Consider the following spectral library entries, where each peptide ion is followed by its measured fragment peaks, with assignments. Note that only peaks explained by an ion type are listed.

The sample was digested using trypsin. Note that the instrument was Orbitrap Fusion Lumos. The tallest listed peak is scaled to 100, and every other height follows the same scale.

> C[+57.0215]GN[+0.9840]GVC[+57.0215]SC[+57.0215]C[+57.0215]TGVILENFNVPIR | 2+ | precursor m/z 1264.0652
175.12 = 11.99 [y1],
183.15 = 2.53 [internal PI-CO],
211.14 = 2.17 [internal PI],
218.06 = 4.44 [b2],
248.07 = 3.03 [internal C[+57.0215]S],
260.11 = 2.42 [internal VC[+57.0215]],
321.07 = 2.92 [internal C[+57.0215]C[+57.0215]],
329.14 = 3.29 [internal GN[+0.9840]GV],
333.09 = 2.86 [b3],
368.23 = 15.42 [y3-NH3],
373.08 = 4.89 [b4-NH3],
385.26 = 62.30 [y3],
390.10 = 17.94 [b4],
408.10 = 6.28 [internal C[+57.0215]SC[+57.0215]],
461.18 = 19.78 [a5],
471.16 = 3.47 [b5-H2O],
472.15 = 4.42 [b5-NH3],
484.32 = 13.04 [y4],
489.18 = 13.15 [b5],
568.13 = 2.28 [internal C[+57.0215]SC[+57.0215]C[+57.0215]],
581.34 = 3.45 [y5-NH3],
598.37 = 14.15 [y5],
621.21 = 2.93 [a6],
631.20 = 2.77 [b6-H2O],
649.21 = 4.75 [b6],
718.23 = 2.81 [b7-H2O],
736.24 = 3.77 [b7],
745.43 = 18.74 [y6],
842.45 = 6.06 [y7-NH3],
859.48 = 50.88 [y7],
896.28 = 3.44 [b8],
970.51 = 3.76 [y8-H2O],
971.50 = 4.46 [y8-NH3],
988.52 = 50.73 [y8],
1084.58 = 3.82 [y9-NH3],
1101.60 = 91.11 [y9],
1197.66 = 3.87 [y10-NH3],
1214.69 = 100.00 [y10],
1313.45 = 3.22 [b12],
1313.76 = 21.45 [y11],
1353.75 = 4.05 [y12-NH3],
1370.78 = 46.88 [y12],
1471.83 = 52.00 [y13],
1614.83 = 4.72 [y14-NH3],
1631.86 = 47.22 [y14],
1774.88 = 2.91 [y15-NH3],
1791.89 = 33.89 [y15],
1860.90 = 3.02 [y16-H2O],
1878.92 = 57.37 [y16]
Posterior probability: 98%

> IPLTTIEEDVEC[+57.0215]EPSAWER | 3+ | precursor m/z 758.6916
159.09 = 2.58 [W immonium],
175.12 = 8.06 [y1],
183.15 = 1.91 [a2],
211.14 = 3.59 [b2],
238.12 = 2.01 [internal PSA-H2O],
256.13 = 1.86 [internal PSA],
262.09 = 2.95 [internal EC[+57.0215]-CO],
272.07 = 2.06 [internal EC[+57.0215]-H2O],
290.08 = 3.91 [internal EC[+57.0215]],
294.18 = 2.39 [internal PLT-H2O],
304.16 = 2.70 [y2],
312.19 = 3.73 [internal PLT],
413.24 = 2.15 [internal PLTT],
425.28 = 1.97 [b4],
473.21 = 3.38 [y3-NH3],
490.24 = 4.41 [y3],
498.33 = 2.11 [a5],
508.31 = 8.87 [b5-H2O],
526.32 = 6.94 [b5],
561.28 = 6.51 [y4],
571.25 = 2.01 [internal PSAWE],
611.41 = 2.68 [a6],
621.40 = 4.33 [b6-H2O],
639.41 = 6.48 [b6],
648.31 = 15.86 [y5],
655.37 = 3.53 [internal PLTTIE],
727.35 = 2.91 [y6-H2O],
728.34 = 4.39 [y6-NH3],
745.36 = 100.00 [y6],
768.45 = 8.42 [b7],
856.40 = 5.11 [y7-H2O],
874.41 = 14.84 [y7],
897.49 = 6.40 [b8],
994.51 = 3.49 [b9-H2O],
1012.52 = 40.97 [b9],
1016.42 = 2.52 [y8-H2O],
1034.44 = 28.44 [y8],
1093.58 = 1.82 [b10-H2O],
1111.59 = 8.00 [b10],
1145.47 = 4.37 [y9-H2O],
1163.48 = 11.58 [y9]
Posterior probability: 95%

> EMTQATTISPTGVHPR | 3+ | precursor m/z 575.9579
157.10 = 1.85 [internal GV],
167.08 = 6.65 [internal SP-H2O],
173.09 = 1.56 [internal AT],
175.12 = 2.25 [y1],
185.09 = 11.96 [internal SP],
187.14 = 4.39 [internal TI-CO],
201.12 = 2.27 [internal IS],
203.10 = 2.41 [internal TT],
212.10 = 3.56 [internal TQ-H2O],
215.14 = 2.24 [internal TI],
230.11 = 12.08 [internal TQ],
233.10 = 12.41 [a2],
238.12 = 2.65 [internal PTG-H2O],
243.08 = 3.73 [b2-H2O],
256.13 = 6.58 [internal PTG],
261.09 = 4.49 [b2],
272.17 = 12.19 [y2],
298.18 = 3.17 [internal ISP],
301.15 = 3.68 [internal TQA],
302.17 = 2.11 [internal TIS],
343.15 = 5.03 [internal MTQ-H2O],
344.13 = 6.74 [b3-H2O],
361.15 = 2.65 [internal MTQ],
409.23 = 12.13 [y3],
472.19 = 4.50 [b4-H2O],
492.26 = 2.68 [internal PTGVH],
508.30 = 3.05 [y4],
543.22 = 5.38 [b5-H2O],
561.24 = 1.57 [b5],
565.32 = 19.92 [y5],
644.27 = 2.28 [b6-H2O],
648.36 = 4.59 [y6-H2O],
666.37 = 26.61 [y6],
745.41 = 5.47 [y7-H2O],
746.40 = 4.14 [y7-NH3],
763.42 = 100.00 [y7],
832.44 = 9.88 [y8-H2O],
850.45 = 83.74 [y8],
963.54 = 19.51 [y9],
1046.58 = 2.65 [y10-H2O],
1064.58 = 12.25 [y10],
1147.62 = 1.89 [y11-H2O],
1165.63 = 10.05 [y11],
1218.66 = 2.72 [y12-H2O],
1236.67 = 9.21 [y12],
1346.71 = 3.85 [y13-H2O]
Posterior probability: 99%

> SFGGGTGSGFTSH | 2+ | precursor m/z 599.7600
120.08 = 14.43 [F immonium],
156.08 = 17.66 [y1],
205.10 = 3.05 [internal FG],
207.11 = 100.00 [a2],
225.10 = 4.34 [y2-H2O],
235.11 = 14.83 [b2],
243.11 = 14.16 [y2],
273.12 = 2.04 [internal GGGT],
292.13 = 5.32 [b3],
344.16 = 14.64 [y3],
489.21 = 2.20 [b6-H2O],
491.23 = 5.77 [y4],
547.24 = 4.23 [y12-H2O^2],
548.25 = 10.35 [y5],
635.28 = 10.38 [y6],
674.29 = 4.05 [y7-H2O],
692.30 = 24.16 [y7],
775.34 = 5.54 [y8-H2O],
793.35 = 9.00 [y8],
832.36 = 9.52 [y9-H2O],
850.37 = 10.13 [y9],
889.39 = 8.37 [y10-H2O],
907.39 = 13.70 [y10],
946.40 = 18.84 [y11-H2O],
964.42 = 45.61 [y11]
Posterior probability: 99%

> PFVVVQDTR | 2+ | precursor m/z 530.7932
120.08 = 7.99 [F immonium],
171.15 = 2.26 [internal VV-CO],
175.12 = 10.88 [y1],
199.14 = 3.40 [internal VV],
217.13 = 61.82 [a2],
219.15 = 3.90 [internal FV-CO],
228.13 = 2.21 [internal VQ],
245.13 = 61.47 [b2],
247.14 = 3.20 [internal FV],
276.17 = 54.00 [y2],
344.20 = 26.90 [b3],
391.19 = 2.67 [y3],
415.27 = 4.39 [a4],
443.27 = 7.31 [b4],
502.23 = 3.47 [y4-NH3],
519.25 = 12.81 [y4],
618.32 = 38.31 [y5],
699.38 = 17.55 [y6-H2O],
717.39 = 81.05 [y6],
798.45 = 14.61 [y7-H2O],
816.45 = 100.00 [y7],
963.53 = 57.32 [y8]
Posterior probability: 99%